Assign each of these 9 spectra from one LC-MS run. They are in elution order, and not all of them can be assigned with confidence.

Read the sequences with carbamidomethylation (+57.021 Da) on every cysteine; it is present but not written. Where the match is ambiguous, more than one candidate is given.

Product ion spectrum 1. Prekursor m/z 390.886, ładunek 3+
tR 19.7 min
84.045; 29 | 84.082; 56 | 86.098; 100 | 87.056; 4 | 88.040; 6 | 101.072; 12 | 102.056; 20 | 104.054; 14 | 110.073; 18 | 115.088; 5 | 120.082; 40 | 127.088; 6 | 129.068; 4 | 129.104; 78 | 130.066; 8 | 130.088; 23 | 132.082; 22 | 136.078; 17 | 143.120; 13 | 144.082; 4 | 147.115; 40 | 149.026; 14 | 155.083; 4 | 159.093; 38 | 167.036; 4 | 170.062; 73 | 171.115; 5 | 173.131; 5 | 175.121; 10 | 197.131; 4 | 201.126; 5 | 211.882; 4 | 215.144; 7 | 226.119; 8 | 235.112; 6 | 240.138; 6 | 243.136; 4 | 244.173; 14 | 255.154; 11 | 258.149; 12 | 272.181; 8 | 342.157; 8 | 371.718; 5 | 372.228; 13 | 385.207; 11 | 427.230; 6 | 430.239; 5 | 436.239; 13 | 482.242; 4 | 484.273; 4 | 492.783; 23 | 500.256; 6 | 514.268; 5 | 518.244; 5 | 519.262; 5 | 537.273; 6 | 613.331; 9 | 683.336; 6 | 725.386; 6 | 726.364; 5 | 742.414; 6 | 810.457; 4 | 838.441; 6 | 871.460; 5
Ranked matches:
- WLEDRVPQK | confident
Ions assigned:
84.045; 29 [imm E-H2O] | 84.082; 56 [imm K-NH3] | 86.098; 100 [imm L/I] | 87.056; 4 [none] | 88.040; 6 [imm D] | 101.072; 12 [imm Q] | 102.056; 20 [imm E] | 104.054; 14 [none] | 110.073; 18 [none] | 115.088; 5 [none] | 120.082; 40 [none] | 127.088; 6 [none] | 129.068; 4 [none] | 129.104; 78 [y1-H2O] | 130.066; 8 [none] | 130.088; 23 [y1-NH3] | 132.082; 22 [none] | 136.078; 17 [none] | 143.120; 13 [none] | 144.082; 4 [none] | 147.115; 40 [y1] | 149.026; 14 [none] | 155.083; 4 [none] | 159.093; 38 [imm W] | 167.036; 4 [none] | 170.062; 73 [none] | 171.115; 5 [none] | 173.131; 5 [none] | 175.121; 10 [none] | 197.131; 4 [none] | 201.126; 5 [none] | 211.882; 4 [none] | 215.144; 7 [none] | 226.119; 8 [none] | 235.112; 6 [none] | 240.138; 6 [none] | 243.136; 4 [none] | 244.173; 14 [none] | 255.154; 11 [none] | 258.149; 12 [y2-NH3] | 272.181; 8 [a2] | 342.157; 8 [none] | 371.718; 5 [y6(2+)] | 372.228; 13 [y3] | 385.207; 11 [precursor-NH3(3+)] | 427.230; 6 [y7-H2O(2+)] | 430.239; 5 [none] | 436.239; 13 [y7(2+)] | 482.242; 4 [none] | 484.273; 4 [y8-NH3(2+)] | 492.783; 23 [y8(2+)] | 500.256; 6 [none] | 514.268; 5 [internal LEDR] | 518.244; 5 [none] | 519.262; 5 [none] | 537.273; 6 [none] | 613.331; 9 [none] | 683.336; 6 [none] | 725.386; 6 [none] | 726.364; 5 [none] | 742.414; 6 [none] | 810.457; 4 [none] | 838.441; 6 [none] | 871.460; 5 [y7]

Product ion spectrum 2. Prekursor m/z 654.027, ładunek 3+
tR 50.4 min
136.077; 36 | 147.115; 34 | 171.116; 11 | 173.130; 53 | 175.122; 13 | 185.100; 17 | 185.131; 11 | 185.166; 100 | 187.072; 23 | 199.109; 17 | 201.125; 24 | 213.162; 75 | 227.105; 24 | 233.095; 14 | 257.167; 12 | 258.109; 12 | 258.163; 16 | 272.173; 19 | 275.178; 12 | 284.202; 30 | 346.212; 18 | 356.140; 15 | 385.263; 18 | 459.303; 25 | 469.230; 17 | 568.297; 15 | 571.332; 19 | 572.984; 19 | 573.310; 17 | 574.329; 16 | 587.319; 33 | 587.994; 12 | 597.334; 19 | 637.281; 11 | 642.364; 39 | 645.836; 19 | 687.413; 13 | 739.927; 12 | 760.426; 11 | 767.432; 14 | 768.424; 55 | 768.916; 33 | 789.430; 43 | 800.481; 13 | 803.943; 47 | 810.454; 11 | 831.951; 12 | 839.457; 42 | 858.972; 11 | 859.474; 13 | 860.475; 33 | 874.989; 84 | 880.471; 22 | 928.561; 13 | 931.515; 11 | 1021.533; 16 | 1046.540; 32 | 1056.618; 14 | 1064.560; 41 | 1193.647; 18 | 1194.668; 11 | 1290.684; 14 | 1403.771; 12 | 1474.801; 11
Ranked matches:
- TVPEELVKPEELSK(carb)YR | doubtful
Ions assigned:
136.077; 36 [imm Y] | 147.115; 34 [none] | 171.116; 11 [none] | 173.130; 53 [a2] | 175.122; 13 [y1] | 185.100; 17 [none] | 185.131; 11 [none] | 185.166; 100 [none] | 187.072; 23 [none] | 199.109; 17 [none] | 201.125; 24 [b2] | 213.162; 75 [none] | 227.105; 24 [none] | 233.095; 14 [none] | 257.167; 12 [none] | 258.109; 12 [none] | 258.163; 16 [none] | 272.173; 19 [none] | 275.178; 12 [none] | 284.202; 30 [none] | 346.212; 18 [none] | 356.140; 15 [none] | 385.263; 18 [none] | 459.303; 25 [none] | 469.230; 17 [none] | 568.297; 15 [none] | 571.332; 19 [none] | 572.984; 19 [none] | 573.310; 17 [none] | 574.329; 16 [none] | 587.319; 33 [y14(3+)] | 587.994; 12 [none] | 597.334; 19 [none] | 637.281; 11 [none] | 642.364; 39 [none] | 645.836; 19 [none] | 687.413; 13 [none] | 739.927; 12 [none] | 760.426; 11 [none] | 767.432; 14 [y12(2+)] | 768.424; 55 [b7] | 768.916; 33 [none] | 789.430; 43 [none] | 800.481; 13 [none] | 803.943; 47 [none] | 810.454; 11 [none] | 831.951; 12 [y13(2+)] | 839.457; 42 [none] | 858.972; 11 [none] | 859.474; 13 [none] | 860.475; 33 [none] | 874.989; 84 [none] | 880.471; 22 [y14(2+)] | 928.561; 13 [none] | 931.515; 11 [none] | 1021.533; 16 [none] | 1046.540; 32 [y8-H2O] | 1056.618; 14 [none] | 1064.560; 41 [y8] | 1193.647; 18 [none] | 1194.668; 11 [none] | 1290.684; 14 [none] | 1403.771; 12 [none] | 1474.801; 11 [none]

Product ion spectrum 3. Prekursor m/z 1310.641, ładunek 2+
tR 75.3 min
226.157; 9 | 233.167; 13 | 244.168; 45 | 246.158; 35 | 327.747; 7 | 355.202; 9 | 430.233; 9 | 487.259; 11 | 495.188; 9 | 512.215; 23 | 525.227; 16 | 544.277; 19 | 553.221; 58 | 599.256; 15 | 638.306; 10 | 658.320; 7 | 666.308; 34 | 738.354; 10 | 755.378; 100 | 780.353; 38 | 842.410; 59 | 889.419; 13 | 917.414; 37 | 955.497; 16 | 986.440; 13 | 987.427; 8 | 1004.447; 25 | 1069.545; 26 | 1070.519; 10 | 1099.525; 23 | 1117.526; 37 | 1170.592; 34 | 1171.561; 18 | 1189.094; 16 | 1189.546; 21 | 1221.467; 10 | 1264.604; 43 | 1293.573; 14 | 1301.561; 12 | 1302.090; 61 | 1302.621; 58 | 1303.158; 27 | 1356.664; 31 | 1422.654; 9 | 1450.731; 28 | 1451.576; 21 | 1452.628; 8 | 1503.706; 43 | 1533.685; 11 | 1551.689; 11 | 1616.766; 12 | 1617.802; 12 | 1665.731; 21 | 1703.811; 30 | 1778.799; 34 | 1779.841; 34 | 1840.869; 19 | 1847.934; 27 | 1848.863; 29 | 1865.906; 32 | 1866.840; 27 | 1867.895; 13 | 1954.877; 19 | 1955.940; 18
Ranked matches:
- FN(-nh3)GGGHINHSIFWTNLSPNGGGEPK | leaning
Ions assigned:
226.157; 9 [y2-H2O] | 233.167; 13 [none] | 244.168; 45 [y2] | 246.158; 35 [none] | 327.747; 7 [none] | 355.202; 9 [y3-H2O] | 430.233; 9 [y4] | 487.259; 11 [y5] | 495.188; 9 [none] | 512.215; 23 [internal PNGGGE] | 525.227; 16 [a6] | 544.277; 19 [y6] | 553.221; 58 [b6] | 599.256; 15 [none] | 638.306; 10 [none] | 658.320; 7 [y7] | 666.308; 34 [b7] | 738.354; 10 [y8-NH3] | 755.378; 100 [y8] | 780.353; 38 [b8] | 842.410; 59 [y9] | 889.419; 13 [a9] | 917.414; 37 [b9] | 955.497; 16 [y10] | 986.440; 13 [b10-H2O] | 987.427; 8 [b10-NH3] | 1004.447; 25 [b10] | 1069.545; 26 [y11] | 1070.519; 10 [none] | 1099.525; 23 [b11-H2O] | 1117.526; 37 [b11] | 1170.592; 34 [y12] | 1171.561; 18 [none] | 1189.094; 16 [none] | 1189.546; 21 [none] | 1221.467; 10 [none] | 1264.604; 43 [b12] | 1293.573; 14 [none] | 1301.561; 12 [none] | 1302.090; 61 [none] | 1302.621; 58 [none] | 1303.158; 27 [none] | 1356.664; 31 [y13] | 1422.654; 9 [none] | 1450.731; 28 [none] | 1451.576; 21 [none] | 1452.628; 8 [none] | 1503.706; 43 [none] | 1533.685; 11 [none] | 1551.689; 11 [none] | 1616.766; 12 [none] | 1617.802; 12 [none] | 1665.731; 21 [none] | 1703.811; 30 [none] | 1778.799; 34 [none] | 1779.841; 34 [none] | 1840.869; 19 [none] | 1847.934; 27 [none] | 1848.863; 29 [b17-NH3] | 1865.906; 32 [b17] | 1866.840; 27 [none] | 1867.895; 13 [none] | 1954.877; 19 [none] | 1955.940; 18 [none]

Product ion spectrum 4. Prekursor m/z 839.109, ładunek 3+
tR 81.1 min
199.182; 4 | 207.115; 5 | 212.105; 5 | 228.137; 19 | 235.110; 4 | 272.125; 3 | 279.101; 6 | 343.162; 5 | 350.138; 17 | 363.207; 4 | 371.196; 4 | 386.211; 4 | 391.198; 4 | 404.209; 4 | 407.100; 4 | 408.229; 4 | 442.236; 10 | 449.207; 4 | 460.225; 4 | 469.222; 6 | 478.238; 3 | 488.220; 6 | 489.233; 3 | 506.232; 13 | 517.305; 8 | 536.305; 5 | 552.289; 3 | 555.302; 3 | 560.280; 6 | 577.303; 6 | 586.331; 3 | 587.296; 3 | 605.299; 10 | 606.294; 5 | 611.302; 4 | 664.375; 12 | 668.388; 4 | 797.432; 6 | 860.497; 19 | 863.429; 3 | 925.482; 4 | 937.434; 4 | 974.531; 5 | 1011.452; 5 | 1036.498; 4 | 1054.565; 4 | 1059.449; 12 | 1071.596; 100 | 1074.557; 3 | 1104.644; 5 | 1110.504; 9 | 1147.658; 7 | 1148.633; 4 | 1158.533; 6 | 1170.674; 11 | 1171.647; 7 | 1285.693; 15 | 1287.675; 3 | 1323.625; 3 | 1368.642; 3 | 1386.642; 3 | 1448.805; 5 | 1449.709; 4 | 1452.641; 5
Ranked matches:
- HHSLGGQYGVQGFPTIKIFGSNK(carb) | tentative
Ions assigned:
199.182; 4 [none] | 207.115; 5 [none] | 212.105; 5 [none] | 228.137; 19 [none] | 235.110; 4 [none] | 272.125; 3 [none] | 279.101; 6 [none] | 343.162; 5 [none] | 350.138; 17 [none] | 363.207; 4 [none] | 371.196; 4 [none] | 386.211; 4 [none] | 391.198; 4 [y3] | 404.209; 4 [none] | 407.100; 4 [none] | 408.229; 4 [none] | 442.236; 10 [none] | 449.207; 4 [none] | 460.225; 4 [none] | 469.222; 6 [b9(2+)] | 478.238; 3 [none] | 488.220; 6 [none] | 489.233; 3 [none] | 506.232; 13 [none] | 517.305; 8 [none] | 536.305; 5 [none] | 552.289; 3 [none] | 555.302; 3 [none] | 560.280; 6 [none] | 577.303; 6 [none] | 586.331; 3 [none] | 587.296; 3 [none] | 605.299; 10 [none] | 606.294; 5 [none] | 611.302; 4 [b12(2+)] | 664.375; 12 [none] | 668.388; 4 [none] | 797.432; 6 [none] | 860.497; 19 [none] | 863.429; 3 [none] | 925.482; 4 [none] | 937.434; 4 [b9] | 974.531; 5 [none] | 1011.452; 5 [none] | 1036.498; 4 [b10] | 1054.565; 4 [b20-NH3(2+)] | 1059.449; 12 [none] | 1071.596; 100 [none] | 1074.557; 3 [none] | 1104.644; 5 [none] | 1110.504; 9 [none] | 1147.658; 7 [y10] | 1148.633; 4 [none] | 1158.533; 6 [none] | 1170.674; 11 [none] | 1171.647; 7 [none] | 1285.693; 15 [none] | 1287.675; 3 [none] | 1323.625; 3 [none] | 1368.642; 3 [b13] | 1386.642; 3 [none] | 1448.805; 5 [none] | 1449.709; 4 [none] | 1452.641; 5 [none]

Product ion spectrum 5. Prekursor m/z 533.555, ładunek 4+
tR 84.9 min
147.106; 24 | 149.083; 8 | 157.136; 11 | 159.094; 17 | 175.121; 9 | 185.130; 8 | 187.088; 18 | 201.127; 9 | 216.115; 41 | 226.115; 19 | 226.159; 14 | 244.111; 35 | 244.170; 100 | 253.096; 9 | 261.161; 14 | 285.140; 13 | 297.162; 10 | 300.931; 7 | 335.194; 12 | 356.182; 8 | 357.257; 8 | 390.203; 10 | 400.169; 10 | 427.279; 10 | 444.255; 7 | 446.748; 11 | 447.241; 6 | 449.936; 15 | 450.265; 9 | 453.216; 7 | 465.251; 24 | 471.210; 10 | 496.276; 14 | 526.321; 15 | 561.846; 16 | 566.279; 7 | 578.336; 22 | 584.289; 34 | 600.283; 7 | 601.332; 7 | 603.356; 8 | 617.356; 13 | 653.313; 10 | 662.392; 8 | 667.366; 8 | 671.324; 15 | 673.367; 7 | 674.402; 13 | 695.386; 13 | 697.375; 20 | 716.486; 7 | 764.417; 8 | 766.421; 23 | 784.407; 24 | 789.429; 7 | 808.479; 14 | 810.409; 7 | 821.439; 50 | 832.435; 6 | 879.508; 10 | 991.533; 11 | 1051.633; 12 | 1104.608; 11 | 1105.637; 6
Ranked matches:
- LAFHDISPQAPTHFLVIPK | fairly confident
Ions assigned:
147.106; 24 [none] | 149.083; 8 [none] | 157.136; 11 [a2] | 159.094; 17 [none] | 175.121; 9 [none] | 185.130; 8 [b2] | 187.088; 18 [none] | 201.127; 9 [none] | 216.115; 41 [none] | 226.115; 19 [none] | 226.159; 14 [y2-H2O] | 244.111; 35 [none] | 244.170; 100 [y2] | 253.096; 9 [none] | 261.161; 14 [none] | 285.140; 13 [none] | 297.162; 10 [none] | 300.931; 7 [none] | 335.194; 12 [none] | 356.182; 8 [none] | 357.257; 8 [y3] | 390.203; 10 [none] | 400.169; 10 [none] | 427.279; 10 [y7(2+)] | 444.255; 7 [none] | 446.748; 11 [none] | 447.241; 6 [none] | 449.936; 15 [y12(3+)] | 450.265; 9 [none] | 453.216; 7 [internal HDIS] | 465.251; 24 [none] | 471.210; 10 [none] | 496.276; 14 [none] | 526.321; 15 [y9(2+)] | 561.846; 16 [y10(2+)] | 566.279; 7 [b5-H2O] | 578.336; 22 [none] | 584.289; 34 [b5] | 600.283; 7 [none] | 601.332; 7 [none] | 603.356; 8 [none] | 617.356; 13 [y11-NH3(2+)] | 653.313; 10 [none] | 662.392; 8 [none] | 667.366; 8 [none] | 671.324; 15 [none] | 673.367; 7 [y18(3+)] | 674.402; 13 [y12(2+)] | 695.386; 13 [none] | 697.375; 20 [b6] | 716.486; 7 [y6] | 764.417; 8 [none] | 766.421; 23 [none] | 784.407; 24 [b7] | 789.429; 7 [none] | 808.479; 14 [none] | 810.409; 7 [none] | 821.439; 50 [none] | 832.435; 6 [none] | 879.508; 10 [none] | 991.533; 11 [none] | 1051.633; 12 [y9] | 1104.608; 11 [none] | 1105.637; 6 [y10-NH3]

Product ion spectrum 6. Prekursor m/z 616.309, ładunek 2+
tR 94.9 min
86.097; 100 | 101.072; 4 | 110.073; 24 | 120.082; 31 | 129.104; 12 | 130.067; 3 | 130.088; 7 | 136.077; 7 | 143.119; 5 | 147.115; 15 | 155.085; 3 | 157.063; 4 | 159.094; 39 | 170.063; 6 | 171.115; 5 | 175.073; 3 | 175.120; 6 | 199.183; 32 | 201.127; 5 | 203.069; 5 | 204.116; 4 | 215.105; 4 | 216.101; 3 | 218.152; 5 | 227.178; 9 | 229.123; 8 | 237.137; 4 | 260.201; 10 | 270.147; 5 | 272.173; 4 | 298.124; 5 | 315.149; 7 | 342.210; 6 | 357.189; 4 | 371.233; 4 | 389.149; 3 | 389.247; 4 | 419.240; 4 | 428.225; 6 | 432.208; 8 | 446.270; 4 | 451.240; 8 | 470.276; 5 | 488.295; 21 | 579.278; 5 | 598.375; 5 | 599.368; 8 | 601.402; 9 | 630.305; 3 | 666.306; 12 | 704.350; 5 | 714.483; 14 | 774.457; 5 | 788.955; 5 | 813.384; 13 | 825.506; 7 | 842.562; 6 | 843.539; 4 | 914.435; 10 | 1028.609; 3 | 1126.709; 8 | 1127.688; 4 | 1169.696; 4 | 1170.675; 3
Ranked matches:
- LGFTFSFPCR | fairly confident
Ions assigned:
86.097; 100 [imm L/I] | 101.072; 4 [none] | 110.073; 24 [none] | 120.082; 31 [imm F] | 129.104; 12 [none] | 130.067; 3 [none] | 130.088; 7 [none] | 136.077; 7 [none] | 143.119; 5 [a2] | 147.115; 15 [none] | 155.085; 3 [none] | 157.063; 4 [none] | 159.094; 39 [none] | 170.063; 6 [none] | 171.115; 5 [b2] | 175.073; 3 [none] | 175.120; 6 [y1] | 199.183; 32 [none] | 201.127; 5 [none] | 203.069; 5 [none] | 204.116; 4 [none] | 215.105; 4 [none] | 216.101; 3 [none] | 218.152; 5 [none] | 227.178; 9 [none] | 229.123; 8 [none] | 237.137; 4 [none] | 260.201; 10 [none] | 270.147; 5 [none] | 272.173; 4 [none] | 298.124; 5 [none] | 315.149; 7 [none] | 342.210; 6 [none] | 357.189; 4 [none] | 371.233; 4 [none] | 389.149; 3 [none] | 389.247; 4 [none] | 419.240; 4 [b4] | 428.225; 6 [none] | 432.208; 8 [y3] | 446.270; 4 [none] | 451.240; 8 [none] | 470.276; 5 [none] | 488.295; 21 [none] | 579.278; 5 [y4] | 598.375; 5 [none] | 599.368; 8 [none] | 601.402; 9 [none] | 630.305; 3 [none] | 666.306; 12 [y5] | 704.350; 5 [none] | 714.483; 14 [none] | 774.457; 5 [none] | 788.955; 5 [none] | 813.384; 13 [y6] | 825.506; 7 [none] | 842.562; 6 [none] | 843.539; 4 [none] | 914.435; 10 [y7] | 1028.609; 3 [none] | 1126.709; 8 [none] | 1127.688; 4 [none] | 1169.696; 4 [none] | 1170.675; 3 [none]

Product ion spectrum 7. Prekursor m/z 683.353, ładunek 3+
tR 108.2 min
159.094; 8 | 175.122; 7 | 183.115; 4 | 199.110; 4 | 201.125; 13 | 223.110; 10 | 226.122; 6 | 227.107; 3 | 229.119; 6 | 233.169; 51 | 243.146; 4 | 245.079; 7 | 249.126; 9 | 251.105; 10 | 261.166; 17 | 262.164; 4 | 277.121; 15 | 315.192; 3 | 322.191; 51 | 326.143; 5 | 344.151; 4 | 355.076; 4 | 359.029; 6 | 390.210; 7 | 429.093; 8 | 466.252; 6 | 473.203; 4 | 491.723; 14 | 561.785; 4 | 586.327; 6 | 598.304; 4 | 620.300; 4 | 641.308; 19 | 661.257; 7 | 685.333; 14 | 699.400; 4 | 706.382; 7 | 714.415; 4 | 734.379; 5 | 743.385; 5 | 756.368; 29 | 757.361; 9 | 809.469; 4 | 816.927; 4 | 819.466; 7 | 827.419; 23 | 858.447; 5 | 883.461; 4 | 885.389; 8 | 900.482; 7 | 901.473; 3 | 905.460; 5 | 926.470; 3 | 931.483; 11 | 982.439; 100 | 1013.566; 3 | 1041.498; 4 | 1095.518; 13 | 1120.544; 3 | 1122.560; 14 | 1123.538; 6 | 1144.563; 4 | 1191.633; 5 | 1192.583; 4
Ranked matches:
- YTDKVVIGMDVAASEFFR | confident
Ions assigned:
159.094; 8 [none] | 175.122; 7 [y1] | 183.115; 4 [none] | 199.110; 4 [none] | 201.125; 13 [none] | 223.110; 10 [none] | 226.122; 6 [none] | 227.107; 3 [none] | 229.119; 6 [none] | 233.169; 51 [none] | 243.146; 4 [none] | 245.079; 7 [none] | 249.126; 9 [none] | 251.105; 10 [none] | 261.166; 17 [none] | 262.164; 4 [none] | 277.121; 15 [none] | 315.192; 3 [none] | 322.191; 51 [y2] | 326.143; 5 [none] | 344.151; 4 [none] | 355.076; 4 [none] | 359.029; 6 [none] | 390.210; 7 [none] | 429.093; 8 [none] | 466.252; 6 [none] | 473.203; 4 [none] | 491.723; 14 [none] | 561.785; 4 [b10(2+)] | 586.327; 6 [none] | 598.304; 4 [y4] | 620.300; 4 [none] | 641.308; 19 [none] | 661.257; 7 [none] | 685.333; 14 [y5] | 699.400; 4 [none] | 706.382; 7 [b6] | 714.415; 4 [none] | 734.379; 5 [none] | 743.385; 5 [none] | 756.368; 29 [y6] | 757.361; 9 [none] | 809.469; 4 [none] | 816.927; 4 [none] | 819.466; 7 [b7] | 827.419; 23 [y7] | 858.447; 5 [none] | 883.461; 4 [y16-H2O(2+)] | 885.389; 8 [none] | 900.482; 7 [none] | 901.473; 3 [none] | 905.460; 5 [none] | 926.470; 3 [y8] | 931.483; 11 [none] | 982.439; 100 [none] | 1013.566; 3 [none] | 1041.498; 4 [y9] | 1095.518; 13 [none] | 1120.544; 3 [none] | 1122.560; 14 [b10] | 1123.538; 6 [none] | 1144.563; 4 [none] | 1191.633; 5 [none] | 1192.583; 4 [none]

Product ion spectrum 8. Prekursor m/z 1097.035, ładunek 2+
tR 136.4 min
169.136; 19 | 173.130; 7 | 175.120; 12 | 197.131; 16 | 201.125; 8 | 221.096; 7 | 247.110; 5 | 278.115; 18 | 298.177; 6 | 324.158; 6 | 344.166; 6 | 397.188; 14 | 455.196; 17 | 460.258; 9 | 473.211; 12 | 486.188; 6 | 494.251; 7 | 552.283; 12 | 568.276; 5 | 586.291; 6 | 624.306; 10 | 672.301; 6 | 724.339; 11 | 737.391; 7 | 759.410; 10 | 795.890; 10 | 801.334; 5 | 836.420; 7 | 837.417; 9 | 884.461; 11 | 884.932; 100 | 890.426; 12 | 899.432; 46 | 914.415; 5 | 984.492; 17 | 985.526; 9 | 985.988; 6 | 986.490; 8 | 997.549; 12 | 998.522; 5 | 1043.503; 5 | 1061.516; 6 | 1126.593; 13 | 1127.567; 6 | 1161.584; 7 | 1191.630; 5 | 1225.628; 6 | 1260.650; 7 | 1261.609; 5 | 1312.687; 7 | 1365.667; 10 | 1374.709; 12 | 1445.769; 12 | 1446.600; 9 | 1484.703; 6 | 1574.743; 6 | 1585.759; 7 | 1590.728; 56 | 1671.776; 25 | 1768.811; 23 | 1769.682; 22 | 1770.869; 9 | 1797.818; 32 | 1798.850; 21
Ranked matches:
- YGGFPPEANYLFLGDYVDR | confident
Ions assigned:
169.136; 19 [none] | 173.130; 7 [none] | 175.120; 12 [y1] | 197.131; 16 [none] | 201.125; 8 [none] | 221.096; 7 [b2] | 247.110; 5 [none] | 278.115; 18 [b3] | 298.177; 6 [none] | 324.158; 6 [internal PPE] | 344.166; 6 [none] | 397.188; 14 [none] | 455.196; 17 [none] | 460.258; 9 [none] | 473.211; 12 [none] | 486.188; 6 [none] | 494.251; 7 [none] | 552.283; 12 [y4] | 568.276; 5 [none] | 586.291; 6 [none] | 624.306; 10 [none] | 672.301; 6 [internal PPEANY] | 724.339; 11 [y6] | 737.391; 7 [none] | 759.410; 10 [none] | 795.890; 10 [none] | 801.334; 5 [none] | 836.420; 7 [y14(2+)] | 837.417; 9 [y7] | 884.461; 11 [none] | 884.932; 100 [y15(2+)] | 890.426; 12 [none] | 899.432; 46 [none] | 914.415; 5 [none] | 984.492; 17 [y8] | 985.526; 9 [none] | 985.988; 6 [none] | 986.490; 8 [none] | 997.549; 12 [none] | 998.522; 5 [none] | 1043.503; 5 [none] | 1061.516; 6 [none] | 1126.593; 13 [none] | 1127.567; 6 [none] | 1161.584; 7 [none] | 1191.630; 5 [none] | 1225.628; 6 [none] | 1260.650; 7 [y10] | 1261.609; 5 [none] | 1312.687; 7 [none] | 1365.667; 10 [none] | 1374.709; 12 [none] | 1445.769; 12 [none] | 1446.600; 9 [none] | 1484.703; 6 [none] | 1574.743; 6 [y13] | 1585.759; 7 [none] | 1590.728; 56 [none] | 1671.776; 25 [y14] | 1768.811; 23 [none] | 1769.682; 22 [none] | 1770.869; 9 [none] | 1797.818; 32 [none] | 1798.850; 21 [none]

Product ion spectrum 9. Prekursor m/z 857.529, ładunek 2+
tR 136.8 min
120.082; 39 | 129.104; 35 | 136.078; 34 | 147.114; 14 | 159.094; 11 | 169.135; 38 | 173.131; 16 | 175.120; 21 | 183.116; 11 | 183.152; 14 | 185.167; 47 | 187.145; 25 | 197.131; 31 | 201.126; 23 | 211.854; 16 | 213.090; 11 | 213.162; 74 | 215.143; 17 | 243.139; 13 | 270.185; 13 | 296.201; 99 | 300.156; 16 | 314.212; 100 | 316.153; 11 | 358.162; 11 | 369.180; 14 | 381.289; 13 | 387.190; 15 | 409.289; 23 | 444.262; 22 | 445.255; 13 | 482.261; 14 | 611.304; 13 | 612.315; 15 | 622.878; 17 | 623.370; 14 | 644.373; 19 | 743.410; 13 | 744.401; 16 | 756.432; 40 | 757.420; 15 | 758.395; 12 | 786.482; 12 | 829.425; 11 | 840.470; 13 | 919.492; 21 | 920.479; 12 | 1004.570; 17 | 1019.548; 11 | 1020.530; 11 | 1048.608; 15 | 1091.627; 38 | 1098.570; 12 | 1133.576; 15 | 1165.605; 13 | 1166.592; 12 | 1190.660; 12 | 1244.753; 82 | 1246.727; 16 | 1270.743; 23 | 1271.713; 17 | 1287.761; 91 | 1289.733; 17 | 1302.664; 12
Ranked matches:
- LVTLPVSFAQLK(carb)NLK | leaning
- LVTLPVSFAQLKNLK(carb) | doubtful
The fragments leave the site open.
Ions assigned for the first candidate:
120.082; 39 [imm F] | 129.104; 35 [y1-H2O] | 136.078; 34 [none] | 147.114; 14 [y1] | 159.094; 11 [none] | 169.135; 38 [none] | 173.131; 16 [none] | 175.120; 21 [none] | 183.116; 11 [none] | 183.152; 14 [none] | 185.167; 47 [a2] | 187.145; 25 [none] | 197.131; 31 [none] | 201.126; 23 [none] | 211.854; 16 [none] | 213.090; 11 [none] | 213.162; 74 [b2] | 215.143; 17 [none] | 243.139; 13 [none] | 270.185; 13 [none] | 296.201; 99 [b3-H2O] | 300.156; 16 [none] | 314.212; 100 [b3] | 316.153; 11 [none] | 358.162; 11 [none] | 369.180; 14 [none] | 381.289; 13 [none] | 387.190; 15 [none] | 409.289; 23 [b4-H2O] | 444.262; 22 [none] | 445.255; 13 [none] | 482.261; 14 [none] | 611.304; 13 [none] | 612.315; 15 [none] | 622.878; 17 [none] | 623.370; 14 [none] | 644.373; 19 [y11(2+)] | 743.410; 13 [none] | 744.401; 16 [none] | 756.432; 40 [none] | 757.420; 15 [none] | 758.395; 12 [none] | 786.482; 12 [y6] | 829.425; 11 [none] | 840.470; 13 [none] | 919.492; 21 [none] | 920.479; 12 [none] | 1004.570; 17 [y8] | 1019.548; 11 [none] | 1020.530; 11 [none] | 1048.608; 15 [none] | 1091.627; 38 [y9] | 1098.570; 12 [none] | 1133.576; 15 [none] | 1165.605; 13 [none] | 1166.592; 12 [none] | 1190.660; 12 [none] | 1244.753; 82 [none] | 1246.727; 16 [none] | 1270.743; 23 [y11-NH3] | 1271.713; 17 [none] | 1287.761; 91 [y11] | 1289.733; 17 [none] | 1302.664; 12 [none]

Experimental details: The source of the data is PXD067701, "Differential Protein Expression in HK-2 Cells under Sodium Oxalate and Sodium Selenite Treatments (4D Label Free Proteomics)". Species of origin: Homo sapiens. The sample: strain: HK-2; material: cells. Proteins were digested with trypsin. The spectra come from Q Exactive, and fragmentation was by HCD.